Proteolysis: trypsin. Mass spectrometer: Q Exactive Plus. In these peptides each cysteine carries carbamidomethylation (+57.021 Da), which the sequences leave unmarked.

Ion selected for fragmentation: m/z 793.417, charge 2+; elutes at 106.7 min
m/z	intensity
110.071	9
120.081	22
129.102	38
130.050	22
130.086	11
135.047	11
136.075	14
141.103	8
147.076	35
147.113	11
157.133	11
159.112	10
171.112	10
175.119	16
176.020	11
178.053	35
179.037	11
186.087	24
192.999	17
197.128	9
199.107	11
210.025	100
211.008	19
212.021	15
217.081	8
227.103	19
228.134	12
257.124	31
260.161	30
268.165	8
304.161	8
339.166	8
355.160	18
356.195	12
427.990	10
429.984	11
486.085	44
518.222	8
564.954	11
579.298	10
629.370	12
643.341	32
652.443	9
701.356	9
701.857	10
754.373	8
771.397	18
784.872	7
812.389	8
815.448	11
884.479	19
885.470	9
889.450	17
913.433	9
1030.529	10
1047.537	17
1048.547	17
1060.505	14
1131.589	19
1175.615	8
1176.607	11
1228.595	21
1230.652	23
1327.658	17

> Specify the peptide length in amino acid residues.
A total of 13 residues.

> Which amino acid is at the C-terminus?
Arginine, R.

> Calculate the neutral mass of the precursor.
Computed: 1584.819 Da. Method: (m/z − 1.00728) × 2.

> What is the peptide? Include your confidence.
{"ALPEQYIQPLEER": "confident"}

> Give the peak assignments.
- imm. Y, 136.075
- a2, 157.133
- y1, 175.119
- y2, 304.161
- y9-H2O 2+, 579.298
- y5, 643.341
- y11 2+, 701.356
- y11 2+ M+1, 701.857
- y6-NH3, 754.373
- y6, 771.397
- y7, 884.479
- y8-NH3, 1030.529
- y8, 1047.537
- y8 M+1, 1048.547
- y9, 1175.615

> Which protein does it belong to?
Feruloyl CoA ortho-hydroxylase 1 (F6'H1, Q9LHN8), residues 37 to 49.

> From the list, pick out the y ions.
y1, y2, y5, y6, y7, y8, y9 and y11.

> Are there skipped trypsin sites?
Missed cleavages: none.

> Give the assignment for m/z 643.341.
m/z 643.341 is identified as y5, representing the last 5 residues (PLEER), charge 1+.